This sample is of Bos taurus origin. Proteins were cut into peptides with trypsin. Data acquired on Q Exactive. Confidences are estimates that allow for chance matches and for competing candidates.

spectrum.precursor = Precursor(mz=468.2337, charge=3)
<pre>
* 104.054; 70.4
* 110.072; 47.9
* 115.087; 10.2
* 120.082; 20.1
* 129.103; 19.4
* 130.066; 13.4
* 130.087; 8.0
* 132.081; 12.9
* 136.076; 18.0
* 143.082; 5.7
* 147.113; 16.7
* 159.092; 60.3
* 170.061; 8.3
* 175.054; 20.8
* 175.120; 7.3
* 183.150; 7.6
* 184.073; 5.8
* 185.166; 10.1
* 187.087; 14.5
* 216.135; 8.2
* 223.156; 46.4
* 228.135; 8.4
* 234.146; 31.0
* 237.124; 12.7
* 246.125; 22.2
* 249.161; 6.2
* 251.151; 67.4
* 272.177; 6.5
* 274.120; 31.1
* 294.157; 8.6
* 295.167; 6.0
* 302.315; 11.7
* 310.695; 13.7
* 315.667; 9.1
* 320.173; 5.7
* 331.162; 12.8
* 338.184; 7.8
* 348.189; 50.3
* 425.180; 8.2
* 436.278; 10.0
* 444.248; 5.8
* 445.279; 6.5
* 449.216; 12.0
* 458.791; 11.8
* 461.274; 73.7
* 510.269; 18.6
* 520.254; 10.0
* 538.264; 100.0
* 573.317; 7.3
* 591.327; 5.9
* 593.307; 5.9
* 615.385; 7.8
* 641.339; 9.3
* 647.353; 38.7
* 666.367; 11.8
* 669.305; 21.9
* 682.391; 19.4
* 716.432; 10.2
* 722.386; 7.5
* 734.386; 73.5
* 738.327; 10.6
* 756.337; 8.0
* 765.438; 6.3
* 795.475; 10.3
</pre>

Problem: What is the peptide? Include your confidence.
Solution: HISEAMSWLNSK
Conf.: near certain, 99%

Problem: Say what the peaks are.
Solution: Imm-M (104.054) | Imm-H (110.072) | y1-H2O (129.103) | y1-NH3 (130.087) | y1 (147.113) | Imm-W (159.092) | y2-H2O (216.135) | a2 (223.156) | internal LN (228.135) | y2 (234.146) | internal SW-CO (246.125) | b2 (251.151) | internal SW (274.120) | y5-NH3²⁺ (315.667) | b3-H2O (320.173) | y3-NH3 (331.162) | b3 (338.184) | y3 (348.189) | y4-NH3 (444.248) | b4-H2O (449.216) | y4 (461.274) | a5 (510.269) | b5-H2O (520.254) | b5 (538.264) | y5 (647.353) | b6 (669.305) | y6 (734.386) | b7-H2O (738.327) | b7 (756.337)

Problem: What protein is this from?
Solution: Heat shock 70 kDa protein 4L (HSPA4L, A0A3Q1M7L5), residues 924 to 935.

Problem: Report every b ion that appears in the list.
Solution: b2, b3, b5, b6 and b7.